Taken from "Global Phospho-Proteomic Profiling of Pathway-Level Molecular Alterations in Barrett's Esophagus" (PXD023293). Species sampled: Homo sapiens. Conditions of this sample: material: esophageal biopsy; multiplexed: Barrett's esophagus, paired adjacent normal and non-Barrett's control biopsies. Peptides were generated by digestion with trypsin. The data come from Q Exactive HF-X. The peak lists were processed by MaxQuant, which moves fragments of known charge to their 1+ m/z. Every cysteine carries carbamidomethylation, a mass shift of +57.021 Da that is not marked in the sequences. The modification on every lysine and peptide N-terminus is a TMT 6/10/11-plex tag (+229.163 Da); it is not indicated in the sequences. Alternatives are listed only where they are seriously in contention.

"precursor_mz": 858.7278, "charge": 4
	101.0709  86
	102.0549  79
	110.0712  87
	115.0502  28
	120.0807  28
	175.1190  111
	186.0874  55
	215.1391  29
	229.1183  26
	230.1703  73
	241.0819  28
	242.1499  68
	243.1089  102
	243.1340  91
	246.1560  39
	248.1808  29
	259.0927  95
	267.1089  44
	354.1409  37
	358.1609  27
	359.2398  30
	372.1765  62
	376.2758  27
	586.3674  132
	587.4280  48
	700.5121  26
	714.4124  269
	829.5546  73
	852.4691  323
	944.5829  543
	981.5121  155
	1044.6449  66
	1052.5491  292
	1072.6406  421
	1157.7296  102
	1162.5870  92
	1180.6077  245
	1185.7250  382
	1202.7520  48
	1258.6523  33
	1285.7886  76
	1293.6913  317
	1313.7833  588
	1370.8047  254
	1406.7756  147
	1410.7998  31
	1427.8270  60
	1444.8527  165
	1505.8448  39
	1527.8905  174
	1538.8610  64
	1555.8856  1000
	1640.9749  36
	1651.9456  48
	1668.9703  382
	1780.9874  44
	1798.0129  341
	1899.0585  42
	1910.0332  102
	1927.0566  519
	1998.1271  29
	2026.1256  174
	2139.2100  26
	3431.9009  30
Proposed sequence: KLEDQLQGGQLEEVILQAEHELNLAR, near certain, 99%
PTMs: only the fixed ones; Formula: C144[13C]8H253N39[15N]2O48; Precursor mass error: -0.1 ppm; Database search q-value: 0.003; Source protein: NADH dehydrogenase [ubiquinone] 1 alpha subcomplex subunit 5 (NDUFA5, Q16718); Species: Homo sapiens; Observed mass: 3430.882 Da
Annotation:
- imm Q, 101.0709
- imm E, 102.0549
- imm H, 110.0712
- internal GG, 115.0502
- y1, 175.1190
- internal QG, 186.0874
- internal LE-CO, 215.1391
- internal EV, 229.1183
- whole tag, 230.1703
- internal EE-H2O, 241.0819
- internal QL, 242.1499
- internal QGG, 243.1089
- internal LE, 243.1340
- y2, 246.1560
- internal EE, 259.0927
- internal EH, 267.1089
- internal LED, 358.1609
- y3, 359.2398
- internal LEE, 372.1765
- y5, 586.3674
- b1, 587.4280
- b2, 700.5121
- b9^2+, 714.4124
- b3, 829.5546
- y7, 852.4691
- b4, 944.5829
- y8, 981.5121
- a5, 1044.6449
- y9, 1052.5491
- b5, 1072.6406
- a6, 1157.7296
- y10-H2O, 1162.5870
- y10, 1180.6077
- b6, 1185.7250
- a7, 1285.7886
- y11, 1293.6913
- b7, 1313.7833
- b8, 1370.8047
- y12, 1406.7756
- b9-NH3, 1410.7998
- b9, 1427.8270
- y13, 1505.8448
- a10, 1527.8905
- b10-NH3, 1538.8610
- b10, 1555.8856
- a11, 1640.9749
- b11-NH3, 1651.9456
- b11, 1668.9703
- b12-NH3, 1780.9874
- b12, 1798.0129
- a13, 1899.0585
- b13-NH3, 1910.0332
- b13, 1927.0566
- a14, 1998.1271
- b14, 2026.1256
- b15, 2139.2100
- prec, 3431.9009